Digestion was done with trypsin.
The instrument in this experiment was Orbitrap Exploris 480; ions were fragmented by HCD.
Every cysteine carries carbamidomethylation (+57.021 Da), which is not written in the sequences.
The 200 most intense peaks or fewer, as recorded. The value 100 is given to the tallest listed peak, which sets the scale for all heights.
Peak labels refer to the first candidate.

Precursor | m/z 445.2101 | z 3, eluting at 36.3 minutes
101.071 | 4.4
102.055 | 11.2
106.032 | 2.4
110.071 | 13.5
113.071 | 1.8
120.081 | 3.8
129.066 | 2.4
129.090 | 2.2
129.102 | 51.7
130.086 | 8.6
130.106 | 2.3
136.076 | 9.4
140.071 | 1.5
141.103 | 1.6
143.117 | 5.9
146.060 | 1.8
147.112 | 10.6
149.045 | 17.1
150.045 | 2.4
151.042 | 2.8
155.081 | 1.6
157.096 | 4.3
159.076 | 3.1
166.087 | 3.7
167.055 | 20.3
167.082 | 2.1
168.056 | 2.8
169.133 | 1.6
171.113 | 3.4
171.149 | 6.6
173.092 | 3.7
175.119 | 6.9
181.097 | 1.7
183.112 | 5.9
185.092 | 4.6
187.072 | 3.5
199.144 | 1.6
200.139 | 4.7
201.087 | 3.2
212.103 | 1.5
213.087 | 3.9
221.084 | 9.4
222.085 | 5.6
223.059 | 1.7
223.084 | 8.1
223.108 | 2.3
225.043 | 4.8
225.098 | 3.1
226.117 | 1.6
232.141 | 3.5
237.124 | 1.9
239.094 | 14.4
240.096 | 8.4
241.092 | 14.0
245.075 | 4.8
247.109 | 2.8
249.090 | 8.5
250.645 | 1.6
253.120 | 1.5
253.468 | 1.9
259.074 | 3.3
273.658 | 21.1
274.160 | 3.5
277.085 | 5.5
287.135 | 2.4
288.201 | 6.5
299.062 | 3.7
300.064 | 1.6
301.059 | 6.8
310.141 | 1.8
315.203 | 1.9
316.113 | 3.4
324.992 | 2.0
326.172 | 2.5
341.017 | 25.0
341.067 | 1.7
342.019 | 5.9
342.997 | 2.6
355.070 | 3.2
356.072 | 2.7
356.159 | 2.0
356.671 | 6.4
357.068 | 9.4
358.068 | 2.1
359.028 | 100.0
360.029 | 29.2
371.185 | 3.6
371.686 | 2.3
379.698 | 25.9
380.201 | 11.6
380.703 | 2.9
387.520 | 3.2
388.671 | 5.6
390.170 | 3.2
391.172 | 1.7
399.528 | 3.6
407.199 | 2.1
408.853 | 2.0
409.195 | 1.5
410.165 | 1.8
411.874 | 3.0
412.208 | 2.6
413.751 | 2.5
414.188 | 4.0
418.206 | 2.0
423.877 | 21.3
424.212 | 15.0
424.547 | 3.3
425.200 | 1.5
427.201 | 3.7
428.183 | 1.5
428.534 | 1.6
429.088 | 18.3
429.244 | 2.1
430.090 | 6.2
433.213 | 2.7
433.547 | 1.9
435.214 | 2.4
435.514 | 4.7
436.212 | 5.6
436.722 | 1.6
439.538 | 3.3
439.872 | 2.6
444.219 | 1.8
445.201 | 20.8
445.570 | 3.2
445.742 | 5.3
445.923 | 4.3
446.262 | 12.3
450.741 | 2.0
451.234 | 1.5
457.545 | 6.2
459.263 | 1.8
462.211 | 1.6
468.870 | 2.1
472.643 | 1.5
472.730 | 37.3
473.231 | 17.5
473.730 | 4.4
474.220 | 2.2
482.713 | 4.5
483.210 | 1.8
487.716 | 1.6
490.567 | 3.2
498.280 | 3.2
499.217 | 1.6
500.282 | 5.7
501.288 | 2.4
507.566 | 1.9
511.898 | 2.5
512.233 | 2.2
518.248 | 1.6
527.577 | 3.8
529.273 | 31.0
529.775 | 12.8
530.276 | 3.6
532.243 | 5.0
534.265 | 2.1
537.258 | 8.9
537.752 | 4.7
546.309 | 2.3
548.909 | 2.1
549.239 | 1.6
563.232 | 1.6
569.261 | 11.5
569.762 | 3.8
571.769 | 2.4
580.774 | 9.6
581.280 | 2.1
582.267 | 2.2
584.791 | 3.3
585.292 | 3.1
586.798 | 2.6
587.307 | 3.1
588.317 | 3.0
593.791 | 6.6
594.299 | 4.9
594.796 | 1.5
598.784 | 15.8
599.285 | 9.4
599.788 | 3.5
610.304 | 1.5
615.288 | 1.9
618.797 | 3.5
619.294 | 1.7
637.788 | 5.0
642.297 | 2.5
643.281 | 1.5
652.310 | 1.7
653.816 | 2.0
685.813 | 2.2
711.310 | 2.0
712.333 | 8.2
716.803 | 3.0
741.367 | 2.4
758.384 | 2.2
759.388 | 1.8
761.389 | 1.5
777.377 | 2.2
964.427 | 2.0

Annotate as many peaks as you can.
ion	m/z
y1+	175.12
y5+	546.31
y5++	273.66
y7+	758.38
y7++	379.70
y9++	472.73
y10++	529.27
y11++	593.79
b2+	277.09
b3+	390.17
y7-NH3+	741.37
y7-NH3++	371.19
y8-H2O++	435.21
y11-H2O++	584.79
b2-CH4SO+	213.09
b2-H2O+	259.07
b3-CH4SO+	326.17
b5-CH4SO+	512.23
a2+	249.09
precursor-CH4SO+++	423.88
precursor-NH3+++	439.54
immonium E	102.06
y5++ M+1	274.16
y7-NH3++ M+1	371.69
y7++ M+1	380.20
y7++ M+2	380.70
b3+ M+1	391.17
precursor-CH4SO+++ M+1	424.21
precursor-CH4SO+++ M+2	424.55
precursor-NH3+++ M+1	439.87
y9++ M+1	473.23
y9++ M+2	473.73
y10++ M+1	529.78
y10++ M+2	530.28
y11-H2O++ M+1	585.29
y7+ M+1	759.39

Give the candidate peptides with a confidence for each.
1. M(+15.99)ELGEPDASGRR | very high

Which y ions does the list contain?
y1, y5, y7, y9, y10 and y11.

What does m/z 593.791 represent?
Ion: y11++. m/z: 593.791. Corresponds to the last 11 residues (ELGEPDASGRR), charge 2+.

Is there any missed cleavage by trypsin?
Cleavage did not occur after R11; the total is 1.